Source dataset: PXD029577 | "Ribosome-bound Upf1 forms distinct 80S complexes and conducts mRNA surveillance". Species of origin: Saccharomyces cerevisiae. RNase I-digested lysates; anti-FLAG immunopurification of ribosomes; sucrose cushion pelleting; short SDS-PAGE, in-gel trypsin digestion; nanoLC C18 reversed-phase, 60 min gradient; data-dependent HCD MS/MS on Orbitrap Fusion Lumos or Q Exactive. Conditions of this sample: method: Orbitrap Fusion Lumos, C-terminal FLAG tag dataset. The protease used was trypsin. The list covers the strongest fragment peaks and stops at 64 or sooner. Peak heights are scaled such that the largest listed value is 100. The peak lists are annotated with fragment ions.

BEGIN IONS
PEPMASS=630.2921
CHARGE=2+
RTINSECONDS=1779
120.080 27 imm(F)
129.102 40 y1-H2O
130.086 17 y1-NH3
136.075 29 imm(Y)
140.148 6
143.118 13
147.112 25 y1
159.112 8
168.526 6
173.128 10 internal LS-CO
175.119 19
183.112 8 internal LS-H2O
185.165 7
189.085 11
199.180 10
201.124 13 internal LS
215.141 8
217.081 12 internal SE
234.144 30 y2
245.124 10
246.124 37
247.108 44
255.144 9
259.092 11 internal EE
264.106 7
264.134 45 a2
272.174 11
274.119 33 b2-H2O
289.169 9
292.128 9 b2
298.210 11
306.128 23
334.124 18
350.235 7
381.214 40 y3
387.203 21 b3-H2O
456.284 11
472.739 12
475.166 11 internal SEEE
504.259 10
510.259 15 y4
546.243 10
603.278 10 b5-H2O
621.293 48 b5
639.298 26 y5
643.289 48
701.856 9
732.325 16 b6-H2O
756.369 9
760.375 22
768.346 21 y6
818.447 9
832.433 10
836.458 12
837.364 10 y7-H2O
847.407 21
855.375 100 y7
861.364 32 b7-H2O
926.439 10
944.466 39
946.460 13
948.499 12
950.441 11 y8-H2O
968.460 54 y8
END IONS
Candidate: QYLSEEEFSK (99%)
Calculated monoisotopic mass: 1258.5717 Da
Share of listed intensity explained: 58%
Bonds covered: 8 of 9
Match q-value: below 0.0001
Protein match: Uncharacterized protein RSN1 (RSN1, Q03516)
Protein's organism: Saccharomyces cerevisiae
Neutral mass: 1258.570 Da